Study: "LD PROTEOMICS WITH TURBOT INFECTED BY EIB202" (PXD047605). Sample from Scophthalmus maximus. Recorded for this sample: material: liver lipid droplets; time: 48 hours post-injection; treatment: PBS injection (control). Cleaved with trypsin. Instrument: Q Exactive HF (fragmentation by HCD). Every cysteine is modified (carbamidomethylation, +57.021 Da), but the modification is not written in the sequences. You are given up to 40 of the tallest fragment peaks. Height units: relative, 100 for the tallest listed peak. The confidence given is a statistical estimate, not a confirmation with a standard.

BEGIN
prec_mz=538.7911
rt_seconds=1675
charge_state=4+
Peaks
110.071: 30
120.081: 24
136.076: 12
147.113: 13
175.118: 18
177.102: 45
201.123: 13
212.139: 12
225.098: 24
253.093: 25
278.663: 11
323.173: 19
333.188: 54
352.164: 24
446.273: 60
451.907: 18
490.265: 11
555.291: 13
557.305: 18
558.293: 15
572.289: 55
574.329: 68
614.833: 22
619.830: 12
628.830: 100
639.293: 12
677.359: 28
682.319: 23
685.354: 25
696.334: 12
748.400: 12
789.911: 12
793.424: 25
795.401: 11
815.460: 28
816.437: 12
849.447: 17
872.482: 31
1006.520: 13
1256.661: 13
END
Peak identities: 110.071 imm(H); 136.076 imm(Y); 175.118 y1+; 225.098 a2+; 253.093 b2+; 278.663 y5-H2O++; 323.173 internal PPQ; 333.188 y3+; 352.164 b3+; 446.273 y4+; 451.907 b11+++; 557.305 y5-NH3+; 572.289 b9++; 574.329 y5+; 619.830 b10-H2O++; 628.830 b10++; 677.359 b11++; 789.911 b13++; 1006.520 b8+; 1256.661 b10+
Rank 1: DHVYLQLHHLPPQQLASR 0.99
Mods: none; Monoisotopic mass: 2151.1338 Da; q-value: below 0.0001; Source protein: Succinate dehydrogenase [ubiquinone] flavoprotein subunit, mitochondrial (sdha, A0A8D3BMB4); Precursor neutral mass: 2151.135 Da; Residues whose order the peaks leave open: D1-H2, Y4-H8, P12-Q13, A16-S17